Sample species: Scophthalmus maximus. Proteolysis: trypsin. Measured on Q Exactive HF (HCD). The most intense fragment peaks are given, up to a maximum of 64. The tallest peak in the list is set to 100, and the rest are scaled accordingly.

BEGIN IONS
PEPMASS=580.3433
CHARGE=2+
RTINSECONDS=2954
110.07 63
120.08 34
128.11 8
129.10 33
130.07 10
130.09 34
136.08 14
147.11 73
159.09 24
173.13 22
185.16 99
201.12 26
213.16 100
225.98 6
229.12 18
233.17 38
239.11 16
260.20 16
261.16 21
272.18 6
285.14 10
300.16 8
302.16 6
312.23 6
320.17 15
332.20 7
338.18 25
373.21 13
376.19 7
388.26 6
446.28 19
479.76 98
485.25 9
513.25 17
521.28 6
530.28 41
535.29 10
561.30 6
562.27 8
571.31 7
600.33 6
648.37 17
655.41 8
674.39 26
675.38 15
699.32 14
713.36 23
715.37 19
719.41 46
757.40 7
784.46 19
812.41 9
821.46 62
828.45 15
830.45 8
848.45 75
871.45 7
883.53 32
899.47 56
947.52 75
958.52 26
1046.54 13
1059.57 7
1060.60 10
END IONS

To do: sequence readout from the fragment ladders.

The 2+ precursor at m/z 580.3433 corresponds to a neutral mass of 1158.672 Da.

From the C-terminus, the y series, with water plus one proton (19.018) as its origin:
y1 147.11: +128.09 = K
y2 260.20: +113.09 = L/I
y 388.26: +128.06 = a mass that would fit Q, or A + G
y 535.29: +147.03 = M(+15.99)
y 719.41: +184.12 = a mass that would fit A + L/I
y 848.45: +129.04 = E
y 947.52: +99.07 = V
y 1060.60: +113.08 = L/I
From the final y ion to the full peptide (MH+): 99.08 = V

b ions, from the N-terminus, starting at a proton (1.007):
b2 213.16: +212.15 = a mass that would fit L/I + V
b3 312.23: +99.07 = V

That gives VLVE[gap 184.12]M(+15.99)[gap 128.06]LK; these steps do not settle the rest. Read L as L or I.

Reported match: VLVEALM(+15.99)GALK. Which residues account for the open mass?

Gap 184.12 -> AL (184.121)
Gap 128.06 -> GA (128.059)
The whole peptide comes to 1158.668 Da, against 1158.672 measured.

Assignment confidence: 99%
Identified fragments:
147.11: y1
260.20: y2
388.26: y4
535.29: y5
719.41: y7
848.45: y8
947.52: y9
1060.60: y10
213.16: b2
312.23: b3
129.10: y1-H2O
130.09: y1-NH3
655.41: y7-CH4SO
784.46: y8-CH4SO
883.53: y9-CH4SO
185.16: a2
300.16: int VEA
Looks chimeric with: VTHFLDWIK [z=2] - b2 201.12, b3 338.18, y3 446.28, b4 485.25, y4 561.30, y5 674.39, b6 713.36, y6 821.46, y7 958.52